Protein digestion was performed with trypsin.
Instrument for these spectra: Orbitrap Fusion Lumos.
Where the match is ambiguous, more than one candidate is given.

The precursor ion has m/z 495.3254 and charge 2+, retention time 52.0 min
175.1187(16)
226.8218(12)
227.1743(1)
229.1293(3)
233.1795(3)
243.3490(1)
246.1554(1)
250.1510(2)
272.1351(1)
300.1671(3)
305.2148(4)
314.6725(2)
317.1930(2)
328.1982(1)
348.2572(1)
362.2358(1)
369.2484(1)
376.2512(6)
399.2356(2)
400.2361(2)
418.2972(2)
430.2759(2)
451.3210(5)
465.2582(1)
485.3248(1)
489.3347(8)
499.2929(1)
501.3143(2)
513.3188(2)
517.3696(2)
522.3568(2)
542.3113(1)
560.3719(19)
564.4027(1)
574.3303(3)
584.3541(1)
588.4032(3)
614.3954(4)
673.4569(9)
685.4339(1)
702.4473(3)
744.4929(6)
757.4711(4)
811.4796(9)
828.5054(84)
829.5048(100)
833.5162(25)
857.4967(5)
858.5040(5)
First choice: [TMTpro]-ALAIAAR
Conf.: very strong
Competing matches: -
Modifications: a TMTpro tag on the N-terminus; Formula: C38[13C]7H81N11[15N]2O11; Calculated mass: 988.6354 Da; Matched intensity: 23%; Backbone bonds with an ion: 6 of 6; Residues the ladder does not order: none
Peak annotations:
  175.1187 y(1)
  229.1293 y(2)-17
  246.1554 y(2)
  300.1671 y(3)-17
  305.2148 intact tag
  317.1930 y(3)
  348.2572 a(1)
  369.2484 internal LAIA
  376.2512 b(1)
  430.2759 y(4)
  489.3347 b(2)
  501.3143 y(5)
  560.3719 b(3)
  614.3954 y(6)
  673.4569 b(4)
  744.4929 b(5)